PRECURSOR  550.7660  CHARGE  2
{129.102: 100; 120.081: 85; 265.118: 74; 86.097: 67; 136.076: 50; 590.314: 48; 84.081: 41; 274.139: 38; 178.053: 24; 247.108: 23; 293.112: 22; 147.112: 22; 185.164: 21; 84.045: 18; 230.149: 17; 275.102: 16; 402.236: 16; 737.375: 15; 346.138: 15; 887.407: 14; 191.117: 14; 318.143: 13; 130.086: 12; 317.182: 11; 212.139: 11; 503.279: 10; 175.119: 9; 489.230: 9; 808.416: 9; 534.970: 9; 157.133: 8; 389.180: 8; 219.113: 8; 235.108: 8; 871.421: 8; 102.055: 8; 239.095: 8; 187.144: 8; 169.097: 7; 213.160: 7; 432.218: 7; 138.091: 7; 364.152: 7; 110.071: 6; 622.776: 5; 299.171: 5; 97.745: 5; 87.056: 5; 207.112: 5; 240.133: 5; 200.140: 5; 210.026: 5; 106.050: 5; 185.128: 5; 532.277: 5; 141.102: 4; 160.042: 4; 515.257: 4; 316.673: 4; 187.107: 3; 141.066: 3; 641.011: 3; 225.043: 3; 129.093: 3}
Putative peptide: EYAFSTKPAS
P(correct): 0.99
Modifications: none | Matched intensity: 55% | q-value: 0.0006 | Species: Flavobacterium johnsoniae | Stretches of unproven order: E1-Y2, P8-A9
Assignments: 120.081 F immonium, 265.118 a2+, 136.076 Y immonium, 590.314 y6+, 84.081 K-NH3 immonium, 274.139 y3+, 293.112 b2+, 84.045 E-H2O immonium, 230.149 internal TK, 275.102 b2-H2O+, 402.236 y4+, 737.375 y7+, 346.138 b3-H2O+, 191.117 internal AF-CO, 317.182 internal STK, 212.139 internal TK-H2O, 503.279 y5+, 808.416 y8+, 219.113 internal AF, 235.108 internal YA, 102.055 a1+, 169.097 internal PA, 364.152 b3+, 299.171 internal STK-H2O, 207.112 internal YA-CO, 106.050 y1+, 141.102 internal PA-CO

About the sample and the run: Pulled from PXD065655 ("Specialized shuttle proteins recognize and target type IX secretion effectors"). Species of origin: Flavobacterium johnsoniae. Sample conditions: strain: CJ1827 (streptomycin-resistant derivative of ATCC 17061); material: cell lysate; medium: Casitone Yeast Extract (CYE); extract: anti-GFP co-immunoprecipitation after DSSO cross-linking. Protease: trypsin. The spectra were recorded on Q Exactive Plus. Processing: isotope clusters collapsed and converted to charge 1; other peaks left as measured.